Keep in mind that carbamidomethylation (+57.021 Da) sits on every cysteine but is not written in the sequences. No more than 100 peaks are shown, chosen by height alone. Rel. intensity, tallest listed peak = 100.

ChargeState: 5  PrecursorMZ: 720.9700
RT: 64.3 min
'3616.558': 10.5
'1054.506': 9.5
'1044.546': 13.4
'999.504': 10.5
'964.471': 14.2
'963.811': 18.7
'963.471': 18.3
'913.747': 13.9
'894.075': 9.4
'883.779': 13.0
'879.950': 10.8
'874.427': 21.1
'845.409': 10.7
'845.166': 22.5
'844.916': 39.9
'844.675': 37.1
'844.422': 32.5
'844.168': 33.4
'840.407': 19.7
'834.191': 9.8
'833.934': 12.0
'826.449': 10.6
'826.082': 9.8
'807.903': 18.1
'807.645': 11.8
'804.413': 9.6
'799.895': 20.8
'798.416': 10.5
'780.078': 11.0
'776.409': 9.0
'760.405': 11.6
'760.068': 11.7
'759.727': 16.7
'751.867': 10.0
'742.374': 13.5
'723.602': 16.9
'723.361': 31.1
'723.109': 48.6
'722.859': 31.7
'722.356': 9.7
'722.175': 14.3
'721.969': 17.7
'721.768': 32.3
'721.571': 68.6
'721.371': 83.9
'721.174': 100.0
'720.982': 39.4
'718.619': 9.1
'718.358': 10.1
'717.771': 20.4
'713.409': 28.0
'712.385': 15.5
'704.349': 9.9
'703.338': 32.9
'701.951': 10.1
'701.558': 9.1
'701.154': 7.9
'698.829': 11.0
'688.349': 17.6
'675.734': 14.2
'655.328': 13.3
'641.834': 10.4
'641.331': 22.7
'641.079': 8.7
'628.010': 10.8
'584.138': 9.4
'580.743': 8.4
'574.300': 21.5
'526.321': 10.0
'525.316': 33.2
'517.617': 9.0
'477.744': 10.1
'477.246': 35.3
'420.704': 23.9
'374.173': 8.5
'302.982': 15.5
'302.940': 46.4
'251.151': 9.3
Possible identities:
  VKKELDPDDSHLNLDETTKLLQDLHEAQAER (prob. 90%)
Elemental formula: C153H250N44O56; Backbone bonds with an ion: 9 of 30; Protein: Bromodomain-containing protein 9 (BRD9, Q9H8M2); Protein's organism: Homo sapiens; Neutral mass: 3599.814 Da
Peak identities: 420.70 y(7)++, 477.25 y(8)++, 477.74 y(8)++ isotope, 517.62 y(13)+++, 574.30 y(5), 655.33 y(11)++, 701.15 y(30)^5, 703.34 y(6), 713.41 b(6), 826.45 y(14)++, 840.41 y(7), 963.47 y(25)+++, 963.81 y(25)+++ isotope

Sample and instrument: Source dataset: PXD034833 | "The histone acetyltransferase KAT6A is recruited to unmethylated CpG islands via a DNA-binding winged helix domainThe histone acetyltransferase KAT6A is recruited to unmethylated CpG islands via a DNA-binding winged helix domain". The material is from Homo sapiens. Conditions of this sample: strain: HEK293; material: cells; extract: FLAG immunoprecipitation. Proteins were proteolysed with trypsin. The peptide ions were fragmented by HCD; the mass spectrometer was Q Exactive HF.